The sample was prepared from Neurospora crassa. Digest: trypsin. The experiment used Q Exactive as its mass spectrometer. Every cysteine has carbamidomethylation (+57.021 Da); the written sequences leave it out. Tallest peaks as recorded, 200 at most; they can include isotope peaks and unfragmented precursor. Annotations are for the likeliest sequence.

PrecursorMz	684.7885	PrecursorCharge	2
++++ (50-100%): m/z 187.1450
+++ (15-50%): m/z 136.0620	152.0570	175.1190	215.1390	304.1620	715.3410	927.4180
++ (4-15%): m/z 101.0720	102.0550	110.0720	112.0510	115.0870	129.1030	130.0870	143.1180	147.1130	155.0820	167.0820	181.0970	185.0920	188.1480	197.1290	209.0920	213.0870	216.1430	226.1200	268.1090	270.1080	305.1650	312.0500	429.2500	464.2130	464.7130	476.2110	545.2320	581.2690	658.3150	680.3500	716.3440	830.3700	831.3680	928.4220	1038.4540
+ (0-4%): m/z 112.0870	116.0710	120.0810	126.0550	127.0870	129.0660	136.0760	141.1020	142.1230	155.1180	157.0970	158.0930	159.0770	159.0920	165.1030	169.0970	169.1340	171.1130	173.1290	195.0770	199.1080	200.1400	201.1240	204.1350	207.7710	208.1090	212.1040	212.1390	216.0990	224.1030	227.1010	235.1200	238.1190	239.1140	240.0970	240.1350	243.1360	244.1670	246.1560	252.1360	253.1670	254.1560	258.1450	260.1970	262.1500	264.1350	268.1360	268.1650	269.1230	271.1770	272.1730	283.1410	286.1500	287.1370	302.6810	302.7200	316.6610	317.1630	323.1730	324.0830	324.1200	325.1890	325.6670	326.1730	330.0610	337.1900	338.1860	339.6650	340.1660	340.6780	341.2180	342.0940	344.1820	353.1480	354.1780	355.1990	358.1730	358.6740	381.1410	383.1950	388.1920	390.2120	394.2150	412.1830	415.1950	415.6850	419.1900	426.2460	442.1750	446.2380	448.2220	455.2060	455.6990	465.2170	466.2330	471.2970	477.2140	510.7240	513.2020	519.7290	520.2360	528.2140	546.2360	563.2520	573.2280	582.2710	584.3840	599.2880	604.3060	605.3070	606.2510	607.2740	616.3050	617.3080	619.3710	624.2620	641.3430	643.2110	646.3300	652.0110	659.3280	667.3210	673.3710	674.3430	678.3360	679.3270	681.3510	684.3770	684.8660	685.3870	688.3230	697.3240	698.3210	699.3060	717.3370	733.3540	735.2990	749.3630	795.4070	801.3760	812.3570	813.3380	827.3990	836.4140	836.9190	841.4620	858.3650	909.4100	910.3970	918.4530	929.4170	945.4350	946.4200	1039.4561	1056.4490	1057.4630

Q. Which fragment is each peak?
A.
y1+: 175.12
y2+: 304.16
y3+: 419.19
y4+: 476.21
y5+: 643.21
y9++: 513.20
b2+: 215.14
b3+: 344.18
y1-NH3+: 158.09
y2-H2O+: 286.15
y2-NH3+: 287.14
y5-H3PO4+: 545.23
y6-H3PO4+: 658.32
y7-H3PO4+: 715.34
y7-H3PO4++: 358.17
y8-H3PO4+: 830.37
y8-H3PO4++: 415.69
y9-H3PO4+: 927.42
y9-H3PO4++: 464.21
b2-H2O+: 197.13
b3-H2O+: 326.17
a2+: 187.15
internal GI-CO: 143.12
internal GI: 171.11
internal PD-CO: 185.09
internal EP-CO: 199.11
internal EP-H2O: 209.09
internal PD: 213.09
internal EP: 227.10
internal LE: 243.14
internal PDG: 270.11
internal PDGI: 383.20
imm. E: 102.06
imm. R-NH3: 112.09
a2+ iso1: 188.15
b2+ iso1: 216.14
y2+ iso1: 305.17
y7-H3PO4++ iso1: 358.67
y9-H3PO4++ iso1: 464.71
y9-H3PO4++ iso2: 465.22
y4+ iso1: 477.21
y5-H3PO4+ iso1: 546.24
y7-H3PO4+ iso1: 716.34
y8-H3PO4+ iso1: 831.37
y9-H3PO4+ iso1: 928.42
y9-H3PO4+ iso2: 929.42

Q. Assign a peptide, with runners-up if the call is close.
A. TLEPDGIS[Phospho]GDER
Match confidence: almost certain
Lower-ranked matches: none found

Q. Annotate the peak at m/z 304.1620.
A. At m/z 304.1620 the ion is y2+, which denotes the last 2 residues (ER), charge 1+.

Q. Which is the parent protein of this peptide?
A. Uncharacterized protein (NCU01908, Q7SH98), residues 372 to 383.